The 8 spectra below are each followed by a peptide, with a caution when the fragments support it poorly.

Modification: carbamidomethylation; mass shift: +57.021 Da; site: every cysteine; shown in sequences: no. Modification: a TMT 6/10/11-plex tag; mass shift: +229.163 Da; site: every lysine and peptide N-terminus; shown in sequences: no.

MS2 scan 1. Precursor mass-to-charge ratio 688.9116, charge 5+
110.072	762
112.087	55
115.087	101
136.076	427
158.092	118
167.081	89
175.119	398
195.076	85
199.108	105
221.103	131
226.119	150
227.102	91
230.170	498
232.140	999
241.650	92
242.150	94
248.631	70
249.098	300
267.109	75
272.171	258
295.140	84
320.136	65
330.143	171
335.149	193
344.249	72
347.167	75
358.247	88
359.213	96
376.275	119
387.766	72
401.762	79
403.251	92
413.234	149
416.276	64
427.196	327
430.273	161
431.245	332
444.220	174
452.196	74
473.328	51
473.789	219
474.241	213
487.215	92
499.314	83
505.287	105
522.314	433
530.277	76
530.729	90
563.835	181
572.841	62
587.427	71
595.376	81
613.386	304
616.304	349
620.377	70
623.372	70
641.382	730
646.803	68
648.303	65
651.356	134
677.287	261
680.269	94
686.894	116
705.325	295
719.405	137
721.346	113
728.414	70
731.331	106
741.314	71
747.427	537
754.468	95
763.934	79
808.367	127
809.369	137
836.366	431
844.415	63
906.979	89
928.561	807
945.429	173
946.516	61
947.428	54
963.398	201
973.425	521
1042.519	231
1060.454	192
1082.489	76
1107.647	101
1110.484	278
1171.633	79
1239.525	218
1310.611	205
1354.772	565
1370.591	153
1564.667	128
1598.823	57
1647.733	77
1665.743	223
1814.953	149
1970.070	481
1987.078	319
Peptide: EDSSGMHHENQTYPPY[Phospho]SPQAQPQPIHR [55%]; or EDSSGMHHENQTY[Phospho]PPYSPQAQPQPIHR [35%]; or EDSSGMHHENQTYPPYS[Phospho]PQAQPQPIHR [5%]
Localization is not certain.
Protein's organism: Homo sapiens
Interpreted peaks for the leading candidate: H immonium (110.072) | y6 (747.427) | b7 (973.425) | whole tag (230.170) | y4 (522.314) | b6 (836.366) | Y immonium (136.076) | y1 (175.119) | b5 (705.325) | b8 (1110.484) | b10^2 (677.287) | b9 (1239.525) | b2 (474.241) | a7 (945.429) | b12-H2O (1564.667) | a6 (808.367) | y1-NH3 (158.092) | y4-NH3 (505.287) | b1 (359.213) | b7^2 (487.215) | y10 (1171.633) | a8 (1082.489) | b11^2 (741.314) | b4 (648.303) | y8 (946.516) | R-NH3 immonium (112.087)

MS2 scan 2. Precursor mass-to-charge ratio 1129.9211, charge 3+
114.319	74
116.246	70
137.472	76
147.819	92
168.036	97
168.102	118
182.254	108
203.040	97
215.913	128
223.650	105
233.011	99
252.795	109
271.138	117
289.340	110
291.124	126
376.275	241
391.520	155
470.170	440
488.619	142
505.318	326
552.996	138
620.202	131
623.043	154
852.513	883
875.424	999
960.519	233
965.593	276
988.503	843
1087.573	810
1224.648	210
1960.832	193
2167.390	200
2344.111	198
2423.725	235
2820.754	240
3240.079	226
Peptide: VGNCTNIVYPPCDVQTFLDIPLHEK [90%]
Formula: C146[13C]8H241N35[15N]2O44S2
Calculated mass: 3386.7409 Da
Matched intensity: 55%
Backbone bonds with an ion: 7 of 24
Protein's organism: Homo sapiens
Interpreted peaks: b6 (875.424) | y5 (852.513) | b7 (988.503) | b8 (1087.573) | int(PPCD) (470.170) | y2 (505.318) | y6 (965.593) | y1 (376.275)

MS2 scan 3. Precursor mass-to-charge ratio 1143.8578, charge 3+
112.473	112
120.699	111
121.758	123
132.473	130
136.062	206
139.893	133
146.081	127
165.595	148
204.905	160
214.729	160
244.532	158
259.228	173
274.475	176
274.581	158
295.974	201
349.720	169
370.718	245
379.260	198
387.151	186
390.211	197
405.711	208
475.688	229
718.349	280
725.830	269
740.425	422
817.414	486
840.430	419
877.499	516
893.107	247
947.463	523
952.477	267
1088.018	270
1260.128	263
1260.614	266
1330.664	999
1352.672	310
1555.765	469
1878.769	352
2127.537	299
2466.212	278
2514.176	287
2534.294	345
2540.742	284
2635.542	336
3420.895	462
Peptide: RVS[Phospho]GEPQQSGDGSLS[Phospho]PQAEAIEVAAGESAGR [55%]; or RVS[Phospho]GEPQQSGDGS[Phospho]LSPQAEAIEVAAGESAGR [5%]; or none of these [40%]
Localization is not certain.
Interpreted peaks for the leading candidate: y14 (1330.664) | y9 (817.414) | y16 (1555.765) | b5-H3PO4 (740.425) | b11-H3PO4 (1352.672) | y8 (718.349) | b11^2 (725.830) | b9-H2O (1260.614) | b5-H3PO4^2 (370.718) | y4 (390.211)

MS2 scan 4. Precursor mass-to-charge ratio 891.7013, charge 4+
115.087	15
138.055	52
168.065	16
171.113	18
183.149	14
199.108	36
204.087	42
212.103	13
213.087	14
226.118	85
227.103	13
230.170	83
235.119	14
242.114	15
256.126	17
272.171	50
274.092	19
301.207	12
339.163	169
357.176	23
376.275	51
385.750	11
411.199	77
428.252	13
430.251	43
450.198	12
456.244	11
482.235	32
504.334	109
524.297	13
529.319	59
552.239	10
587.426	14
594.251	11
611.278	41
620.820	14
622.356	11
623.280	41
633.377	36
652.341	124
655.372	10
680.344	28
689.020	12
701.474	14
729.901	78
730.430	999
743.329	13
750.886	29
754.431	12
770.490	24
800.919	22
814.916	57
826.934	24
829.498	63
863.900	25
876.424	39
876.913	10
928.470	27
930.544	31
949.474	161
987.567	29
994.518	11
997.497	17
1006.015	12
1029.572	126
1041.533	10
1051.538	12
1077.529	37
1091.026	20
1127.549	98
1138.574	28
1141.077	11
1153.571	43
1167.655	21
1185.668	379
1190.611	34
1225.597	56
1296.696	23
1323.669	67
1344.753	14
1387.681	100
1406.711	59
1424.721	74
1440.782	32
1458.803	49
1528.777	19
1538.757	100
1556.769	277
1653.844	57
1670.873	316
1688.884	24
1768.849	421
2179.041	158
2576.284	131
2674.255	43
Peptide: KNS[Phospho]SGDLTTNPDPQNAAEPTGTVPEQK [95%]; or KNSS[Phospho]GDLTTNPDPQNAAEPTGTVPEQK [5%]
Localization is not certain.
Formula: C139[13C]12H247N37[15N]3O56P
Calculated mass: 3562.7761 Da
Matched intensity: 70%
Backbone bonds with an ion: 15 of 26
Protein's organism: Homo sapiens
Interpreted peaks for the leading candidate: y4 (730.430) | b12 (1768.849) | y9 (1185.668) | b12-H3PO4 (1670.873) | b10 (1556.769) | b16 (2179.041) | b6-H3PO4 (1029.572) | y2 (504.334) | b10-H2O (1538.757) | b6 (1127.549) | int(PQ) (226.118) | whole tag (230.170) | b10-H3PO4^2 (729.901) | int(PQNA) (411.199) | b9-H2O (1424.721) | b8-H2O (1323.669) | y5 (829.498) | y1 (376.275) | b10-H3PO4 (1458.803) | y20-H2O^2 (1153.571) | int(PDPQNA) (623.280) | int(PQNAAE) (611.278) | b12-NH3^2 (876.424) | y3 (633.377) | int(PT) (199.108) | int(PQNAA) (482.235) | y6 (930.544) | y7 (987.567) | b3-H3PO4 (770.490) | int(PTGT) (357.176) | y10-H2O (1296.696) | y9-H2O (1167.655) | a10 (1528.777) | int(PT-CO) (171.113) | b9-H3PO4 (1344.753) | b7^2 (620.820) | int(PD) (213.087) | b2 (701.474) | b1 (587.426) | int(EP) (227.103) | int(NP) (212.103) | int(PTGTV) (456.244) | b5-H2O (994.518) | b8-H3PO4^2 (622.356) | b18-H3PO4^2 (1141.077) | b3-H3PO4^2 (385.750) | int(PDPQN) (552.239)

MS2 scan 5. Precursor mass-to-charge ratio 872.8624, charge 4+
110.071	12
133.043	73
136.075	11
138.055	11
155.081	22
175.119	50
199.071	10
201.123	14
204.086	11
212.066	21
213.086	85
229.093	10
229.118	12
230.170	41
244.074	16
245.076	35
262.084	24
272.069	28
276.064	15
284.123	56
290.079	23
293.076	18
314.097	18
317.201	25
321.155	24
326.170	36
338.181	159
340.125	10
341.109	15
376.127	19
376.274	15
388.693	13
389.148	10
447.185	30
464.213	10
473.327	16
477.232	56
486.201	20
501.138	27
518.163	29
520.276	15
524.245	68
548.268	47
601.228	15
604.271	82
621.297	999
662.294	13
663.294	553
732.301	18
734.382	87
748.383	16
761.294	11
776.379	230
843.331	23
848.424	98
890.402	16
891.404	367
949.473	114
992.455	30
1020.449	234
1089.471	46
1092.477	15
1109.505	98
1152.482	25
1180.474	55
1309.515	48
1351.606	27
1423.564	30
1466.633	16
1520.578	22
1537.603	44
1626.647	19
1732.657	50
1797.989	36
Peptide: SCADIDECENNPDICDGGQCTNIPGEYR [99%]
Formula: C135[13C]4H215N40[15N]O56S4
Calculated mass: 3487.4224 Da
Matched intensity: 92%
Backbone bonds with an ion: 22 of 27
Protein's organism: Homo sapiens
Interpreted peaks: y5 (621.297) | b4 (663.294) | b6 (891.404) | b7 (1020.449) | b5 (776.379) | y2 (338.181) | y8 (949.473) | y7 (848.424) | y9 (1109.505) | y6 (734.382) | int(PD) (213.086) | y5-NH3 (604.271) | C(cam) immonium (133.043) | y4 (524.245) | b2 (477.232) | int(PGE) (284.123) | b8 (1180.474) | b13-NH3 (1732.657) | y1 (175.119) | b9 (1309.515) | b3 (548.268) | b11 (1537.603) | whole tag (230.170) | int(PDI) (326.170) | int(DE) (245.076) | a7 (992.455) | b10 (1423.564) | int(PGEY) (447.185) | int(CENN) (518.163) | int(EC-H2O) (272.069) | y12 (1351.606) | a8 (1152.482) | b1 (317.201) | int(CT) (262.084) | y2-NH3 (321.155) | int(EC) (290.079) | int(PG) (155.081) | b11-NH3 (1520.578) | int(PDIC) (486.201) | y14 (1626.647) | int(CTN) (376.127) | y13 (1466.633) | int(CT-H2O) (244.074) | a5 (748.383) | y9-NH3 (1092.477) | int(CD) (276.064) | int(PDICD) (601.228) | a3 (520.276) | int(DI-CO) (201.123) | int(DI) (229.118) | Y immonium (136.075) | int(DIC) (389.148) | int(NN) (229.093)

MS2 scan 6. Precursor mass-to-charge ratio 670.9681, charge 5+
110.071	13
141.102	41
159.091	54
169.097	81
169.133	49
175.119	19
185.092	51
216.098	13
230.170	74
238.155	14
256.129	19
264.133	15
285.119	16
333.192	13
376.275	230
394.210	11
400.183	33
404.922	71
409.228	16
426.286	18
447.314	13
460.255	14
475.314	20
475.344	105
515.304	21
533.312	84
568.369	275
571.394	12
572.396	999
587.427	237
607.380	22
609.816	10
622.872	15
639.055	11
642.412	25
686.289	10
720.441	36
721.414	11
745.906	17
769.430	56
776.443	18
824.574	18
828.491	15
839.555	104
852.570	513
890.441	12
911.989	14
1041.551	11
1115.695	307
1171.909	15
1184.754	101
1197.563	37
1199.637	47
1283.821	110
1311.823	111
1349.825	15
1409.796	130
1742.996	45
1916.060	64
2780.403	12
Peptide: KPPAPPS[Phospho]PVQSQSPSTNWSPAVPVK [90%]
Formula: C141[13C]12H244N34[15N]3O44P
Calculated mass: 3349.8044 Da
Matched intensity: 72%
Backbone bonds with an ion: 9 of 24
Protein's organism: Homo sapiens
Interpreted peaks: y3 (572.396) | b4 (852.570) | b7-H3PO4 (1115.695) | b1 (587.427) | y1 (376.275) | b9 (1409.796) | b9-H3PO4 (1311.823) | y2 (475.344) | y6 (839.555) | int(PA) (169.097) | whole tag (230.170) | b10^2 (769.430) | W immonium (159.091) | int(SP) (185.092) | int(PA-CO) (141.102) | b10-H3PO4^2 (720.441) | int(SQSP) (400.183) | b5^2 (475.314) | int(SPA) (256.129) | a4 (824.574) | int(PPAPP) (460.255) | int(QS) (216.098) | int(PPS[Phospho]PVQ) (686.289)

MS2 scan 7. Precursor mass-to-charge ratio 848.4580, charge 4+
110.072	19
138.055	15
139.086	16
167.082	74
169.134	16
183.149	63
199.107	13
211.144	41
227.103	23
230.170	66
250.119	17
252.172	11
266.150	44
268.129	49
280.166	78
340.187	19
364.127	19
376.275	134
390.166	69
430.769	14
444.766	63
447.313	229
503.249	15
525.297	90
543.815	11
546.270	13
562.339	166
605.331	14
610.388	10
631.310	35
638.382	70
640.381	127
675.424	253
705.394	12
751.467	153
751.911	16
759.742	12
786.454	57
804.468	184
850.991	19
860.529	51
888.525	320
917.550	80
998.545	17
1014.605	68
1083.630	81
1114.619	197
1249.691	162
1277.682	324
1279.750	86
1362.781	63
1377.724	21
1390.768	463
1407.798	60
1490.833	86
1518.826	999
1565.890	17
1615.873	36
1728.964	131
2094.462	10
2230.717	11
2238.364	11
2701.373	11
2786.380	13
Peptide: TGHILHPEYLQPLPSTPVS[Phospho]PIELDAK [98%]
Formula: C147[13C]8H247N34[15N]2O46P
Calculated mass: 3389.8042 Da
Matched intensity: 90%
Backbone bonds with an ion: 18 of 25
Protein's organism: Homo sapiens
Interpreted peaks: b11 (1518.826) | b10 (1390.768) | b9 (1277.682) | b6 (888.525) | y4 (675.424) | y2 (447.313) | b8 (1114.619) | y5 (804.468) | y3 (562.339) | a9 (1249.691) | b5 (751.467) | y1 (376.275) | b13 (1728.964) | y10-H3PO4^2 (640.381) | b3 (525.297) | a11 (1490.833) | y10-H3PO4 (1279.750) | y8-H3PO4 (1083.630) | y6 (917.550) | b4 (638.382) | int(PEY) (390.166) | y7 (1014.605) | whole tag (230.170) | b6^2 (444.766) | a10 (1362.781) | int(PL-CO) (183.149) | y5-H2O (786.454) | a6 (860.529) | int(PL) (211.144) | b12 (1615.873) | int(PEYLQ) (631.310) | int(PE) (227.103) | y10 (1377.724) | H immonium (110.072) | int(PIE) (340.187) | int(PVS[Phospho]) (364.127) | b16-H2O^2 (998.545) | int(PEYL) (503.249) | int(TP) (199.107) | a4 (610.388)

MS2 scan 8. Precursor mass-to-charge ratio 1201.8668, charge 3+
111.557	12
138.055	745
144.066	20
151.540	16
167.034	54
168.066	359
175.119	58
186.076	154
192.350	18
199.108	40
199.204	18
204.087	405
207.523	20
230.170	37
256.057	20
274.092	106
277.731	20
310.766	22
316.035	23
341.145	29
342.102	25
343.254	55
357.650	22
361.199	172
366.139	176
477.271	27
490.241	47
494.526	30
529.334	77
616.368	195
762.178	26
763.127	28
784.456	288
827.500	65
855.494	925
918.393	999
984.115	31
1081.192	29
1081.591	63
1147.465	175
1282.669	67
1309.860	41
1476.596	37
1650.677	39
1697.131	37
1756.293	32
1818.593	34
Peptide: LWSPAAPENSPTCSPESSSGGQGGDPSDEEWR [90%]
Formula: C148[13C]4H224N41[15N]O58S
Calculated mass: 3602.5695 Da
Matched intensity: 57%
Backbone bonds with an ion: 14 of 31
Protein's organism: Homo sapiens
Interpreted peaks: y7 (918.393) | b6 (855.494) | b5 (784.456) | b3 (616.368) | y10 (1147.465) | y2 (361.199) | b2 (529.334) | b10 (1282.669) | a6 (827.500) | b8 (1081.591) | y1 (175.119) | b1 (343.254) | y3 (490.241) | int(PT) (199.108) | y16 (1650.677) | whole tag (230.170) | y14 (1476.596) | int(PEN) (341.145)

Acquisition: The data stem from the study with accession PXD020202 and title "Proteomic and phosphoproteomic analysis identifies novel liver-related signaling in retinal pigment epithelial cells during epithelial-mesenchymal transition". The sample was sourced from Homo sapiens. For digestion, trypsin was used. MS/MS acquired on Q Exactive. Fragments with a clear isotope pattern were recalculated as singly charged ions.